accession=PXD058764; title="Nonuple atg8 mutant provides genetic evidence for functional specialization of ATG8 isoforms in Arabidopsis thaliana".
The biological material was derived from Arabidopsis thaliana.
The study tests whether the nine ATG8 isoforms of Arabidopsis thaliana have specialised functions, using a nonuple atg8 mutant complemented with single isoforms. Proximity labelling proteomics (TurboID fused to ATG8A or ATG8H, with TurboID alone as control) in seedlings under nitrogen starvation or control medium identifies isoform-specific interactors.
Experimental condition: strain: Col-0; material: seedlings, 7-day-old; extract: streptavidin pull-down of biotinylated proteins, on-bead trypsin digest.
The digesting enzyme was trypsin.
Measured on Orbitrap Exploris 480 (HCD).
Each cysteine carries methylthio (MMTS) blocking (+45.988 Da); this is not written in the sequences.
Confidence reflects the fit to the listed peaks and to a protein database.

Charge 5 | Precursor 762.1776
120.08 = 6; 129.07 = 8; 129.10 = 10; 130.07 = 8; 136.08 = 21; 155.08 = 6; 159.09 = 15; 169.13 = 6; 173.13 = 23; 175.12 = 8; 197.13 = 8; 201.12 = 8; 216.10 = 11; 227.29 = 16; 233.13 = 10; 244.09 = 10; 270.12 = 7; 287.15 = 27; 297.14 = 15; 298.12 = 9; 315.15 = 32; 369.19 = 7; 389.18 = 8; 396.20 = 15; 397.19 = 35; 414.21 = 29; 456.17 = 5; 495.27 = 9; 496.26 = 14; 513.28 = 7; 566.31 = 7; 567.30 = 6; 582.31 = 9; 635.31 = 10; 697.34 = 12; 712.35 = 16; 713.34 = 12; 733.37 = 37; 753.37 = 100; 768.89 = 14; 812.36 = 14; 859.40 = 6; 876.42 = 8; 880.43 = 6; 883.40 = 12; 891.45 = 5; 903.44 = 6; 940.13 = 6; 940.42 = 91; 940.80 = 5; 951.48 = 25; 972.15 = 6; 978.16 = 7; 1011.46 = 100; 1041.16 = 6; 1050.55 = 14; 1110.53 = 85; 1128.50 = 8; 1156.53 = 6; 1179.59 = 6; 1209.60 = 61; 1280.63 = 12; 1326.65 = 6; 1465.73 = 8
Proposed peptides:
- GAANFTSQVIIMNHPGQIGNGYAPVLDCHTSHIAVK, low
Peak annotations: 120.08 imm(F) | 129.07 b2 | 129.10 y1-H2O | 136.08 imm(Y) | 635.31 y11++ | 733.37 y13++ | 768.89 y14++ | 859.40 b9-NH3 | 876.42 b9 | 940.13 y26+++ | 1156.53 y10 | 1465.73 y13